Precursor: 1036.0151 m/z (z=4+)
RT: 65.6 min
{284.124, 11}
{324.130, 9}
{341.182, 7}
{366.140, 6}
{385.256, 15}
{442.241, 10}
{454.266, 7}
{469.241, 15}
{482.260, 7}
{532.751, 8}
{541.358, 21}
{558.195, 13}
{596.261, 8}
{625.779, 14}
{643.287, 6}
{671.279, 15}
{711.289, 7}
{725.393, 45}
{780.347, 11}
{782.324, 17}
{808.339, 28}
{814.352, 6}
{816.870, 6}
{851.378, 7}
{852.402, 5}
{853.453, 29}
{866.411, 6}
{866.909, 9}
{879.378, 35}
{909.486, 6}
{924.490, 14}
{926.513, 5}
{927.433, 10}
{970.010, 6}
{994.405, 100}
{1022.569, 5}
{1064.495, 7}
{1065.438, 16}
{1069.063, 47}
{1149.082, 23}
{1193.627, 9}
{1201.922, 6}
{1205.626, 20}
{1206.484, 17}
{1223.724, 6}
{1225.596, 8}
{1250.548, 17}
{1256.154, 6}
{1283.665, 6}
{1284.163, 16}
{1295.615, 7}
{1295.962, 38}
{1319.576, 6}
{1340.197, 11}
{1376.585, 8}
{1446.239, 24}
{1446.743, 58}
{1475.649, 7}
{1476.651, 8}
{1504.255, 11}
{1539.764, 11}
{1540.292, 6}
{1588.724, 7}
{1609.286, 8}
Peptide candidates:
- [Carbamidomethyl]-KAPDAGGC[Carbamidomethyl]LHADPDLGVLC[Carbamidomethyl]PTGC[Carbamidomethyl]QLQEALLQQERPIR: very low, 25%
- K[Carbamidomethyl]APDAGGC[Carbamidomethyl]LHADPDLGVLC[Carbamidomethyl]PTGC[Carbamidomethyl]QLQEALLQQERPIR: very low, 5%
- anything else: moderate, 70%
Fragment matches, assuming the first:
{284.124, 11} (internal APD)
{324.130, 9} (internal HAD)
{341.182, 7} (?)
{366.140, 6} (?)
{385.256, 15} (y3)
{442.241, 10} (?)
{454.266, 7} (?)
{469.241, 15} (b4)
{482.260, 7} (internal PDLGV)
{532.751, 8} (b10(2+))
{541.358, 21} (y4)
{558.195, 13} (internal PDAGGC[Carbamidomethyl])
{596.261, 8} (?)
{625.779, 14} (b12(2+))
{643.287, 6} (?)
{671.279, 15} (?)
{711.289, 7} (?)
{725.393, 45} (?)
{780.347, 11} (?)
{782.324, 17} (?)
{808.339, 28} (?)
{814.352, 6} (b8)
{816.870, 6} (b16(2+))
{851.378, 7} (?)
{852.402, 5} (?)
{853.453, 29} (?)
{866.411, 6} (b17(2+))
{866.909, 9} (b17(2+) 13C)
{879.378, 35} (?)
{909.486, 6} (y7-NH3)
{924.490, 14} (?)
{926.513, 5} (y7)
{927.433, 10} (b9)
{970.010, 6} (y16(2+))
{994.405, 100} (?)
{1022.569, 5} (y8-NH3)
{1064.495, 7} (b10)
{1065.438, 16} (?)
{1069.063, 47} (y18(2+))
{1149.082, 23} (y19(2+))
{1193.627, 9} (?)
{1201.922, 6} (?)
{1205.626, 20} (y20(2+))
{1206.484, 17} (?)
{1223.724, 6} (y10)
{1225.596, 8} (?)
{1250.548, 17} (b12)
{1256.154, 6} (?)
{1283.665, 6} (y22(2+))
{1284.163, 16} (y22(2+) 13C)
{1295.615, 7} (y35(3+))
{1295.962, 38} (?)
{1319.576, 6} (?)
{1340.197, 11} (y23(2+))
{1376.585, 8} (?)
{1446.239, 24} (y25(2+))
{1446.743, 58} (y25(2+) 13C)
{1475.649, 7} (?)
{1476.651, 8} (?)
{1504.255, 11} (?)
{1539.764, 11} (?)
{1540.292, 6} (?)
{1588.724, 7} (?)
{1609.286, 8} (?)

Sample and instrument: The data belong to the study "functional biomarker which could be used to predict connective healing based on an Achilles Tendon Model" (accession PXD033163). Sample origin: Homo sapiens. The sample: material: Achilles tendon biopsy; clinical group: acute Achilles tendon rupture; method: C18 nanoLC, Q Exactive HF, data-dependent HCD. The proteins underwent trypsin digestion. The experiment used HCD for fragmentation.